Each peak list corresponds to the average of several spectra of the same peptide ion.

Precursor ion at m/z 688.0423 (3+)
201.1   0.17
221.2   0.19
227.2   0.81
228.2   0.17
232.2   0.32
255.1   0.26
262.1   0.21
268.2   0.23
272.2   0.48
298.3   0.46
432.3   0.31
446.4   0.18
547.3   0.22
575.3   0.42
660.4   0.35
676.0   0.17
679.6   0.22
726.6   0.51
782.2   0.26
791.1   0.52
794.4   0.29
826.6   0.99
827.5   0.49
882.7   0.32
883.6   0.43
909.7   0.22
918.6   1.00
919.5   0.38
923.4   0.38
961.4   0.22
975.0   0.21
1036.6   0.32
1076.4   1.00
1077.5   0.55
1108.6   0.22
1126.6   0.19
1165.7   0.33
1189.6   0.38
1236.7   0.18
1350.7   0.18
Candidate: ILALAETNAELEKL[+6.0201]DAEGR (99%)
Formula: C82[13C]6H150N24O32 | Calculated mass: 2061.1049 Da | Bond coverage: 14 of 18 | Taxon: Escherichia coli | Order not fixed by the main ion series: L4-A5, K13-L14, A16-E17, G18-R19
Fragment ions: 227.2 -> b2; 232.2 -> y2; 298.3 -> b3; 432.3 -> y4; 547.3 -> y5; 676.0 -> y12 2+; 726.6 -> y13 2+; 791.1 -> y14 2+; 794.4 -> y7; 826.6 -> y15 2+ or b8; 882.7 -> y16 2+; 909.7 -> y17-H2O 2+; 918.6 -> y17 2+; 923.4 -> y8; 975.0 -> y18 2+; 1036.6 -> y9; 1165.7 -> y10; 1236.7 -> y11; 1350.7 -> y12

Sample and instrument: The sample was sourced from Escherichia coli. These are HCD spectra. Expect fragment mass errors of up to 0.5 m/z.